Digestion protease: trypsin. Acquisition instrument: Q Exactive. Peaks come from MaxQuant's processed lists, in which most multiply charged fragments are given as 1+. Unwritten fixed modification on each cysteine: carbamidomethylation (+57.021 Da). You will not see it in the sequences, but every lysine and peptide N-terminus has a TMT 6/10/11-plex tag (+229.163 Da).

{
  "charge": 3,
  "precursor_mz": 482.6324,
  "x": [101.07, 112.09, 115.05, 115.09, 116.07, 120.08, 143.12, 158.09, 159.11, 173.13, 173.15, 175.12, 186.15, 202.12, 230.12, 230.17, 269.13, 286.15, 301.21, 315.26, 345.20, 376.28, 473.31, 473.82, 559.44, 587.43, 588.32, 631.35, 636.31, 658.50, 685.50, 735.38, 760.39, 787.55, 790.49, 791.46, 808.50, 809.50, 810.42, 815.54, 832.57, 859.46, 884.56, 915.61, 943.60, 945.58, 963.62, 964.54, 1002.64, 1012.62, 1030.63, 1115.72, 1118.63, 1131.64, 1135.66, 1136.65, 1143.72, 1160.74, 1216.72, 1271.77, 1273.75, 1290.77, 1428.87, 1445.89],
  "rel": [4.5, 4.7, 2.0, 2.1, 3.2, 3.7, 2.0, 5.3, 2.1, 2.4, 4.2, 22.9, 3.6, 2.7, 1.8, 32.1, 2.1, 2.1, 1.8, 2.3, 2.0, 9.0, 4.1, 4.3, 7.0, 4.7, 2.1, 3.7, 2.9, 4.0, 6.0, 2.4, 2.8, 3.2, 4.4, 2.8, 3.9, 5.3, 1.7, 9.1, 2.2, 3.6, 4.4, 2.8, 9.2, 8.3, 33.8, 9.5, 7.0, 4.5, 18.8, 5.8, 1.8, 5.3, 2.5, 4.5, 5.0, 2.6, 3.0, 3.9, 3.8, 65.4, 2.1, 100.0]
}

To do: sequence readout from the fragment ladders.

Neutral mass 1444.875 Da (precursor m/z 482.6324, 3+).

y series, C-terminal end first, starting from the mass of water plus a proton (19.018):
y1 175.12: +156.10 = R
y 631.35: +456.23 = an unassigned stretch
y 760.39: +129.04 = E
y 859.46: +99.07 = V
From the last y ion to the whole peptide (MH+): 586.42 = K(+229.16) with the terminal +229.16

b ladder, read from the N-terminal end, beginning with a proton (1.007):
b1 587.43: +586.42 = K(+229.16) with the terminal +229.16
b3 815.54: +228.11 = a gap, perhaps D + L/I, or E + V, or M + P
b4 943.60: +128.06 = Q
b5 1030.63: +87.03 = S
b6 1143.72: +113.09 = L/I
b7 1271.77: +128.05 = Q
Final b -> MH+ less water: 156.10 = R

The peptide comes out as KVEQSLQR, calculated mass 1444.877 Da. The masses do not tell L from I, so that choice is not read from the ladders.

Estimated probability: 0.99
Explained peaks:
  101.07 imm Q
  112.09 imm R-NH3
  158.09 y1-NH3
  175.12 y1
  230.17 cleaved tag
  286.15 y2-NH3
  559.44 a1
  587.43 b1
  631.35 y5
  658.50 a2
  760.39 y6
  787.55 a3
  815.54 b3
  859.46 y7
  915.61 a4
  943.60 b4
  1002.64 a5
  1012.62 b5-H2O
  1030.63 b5
  1115.72 a6
  1143.72 b6
  1271.77 b7
  1445.89 precursor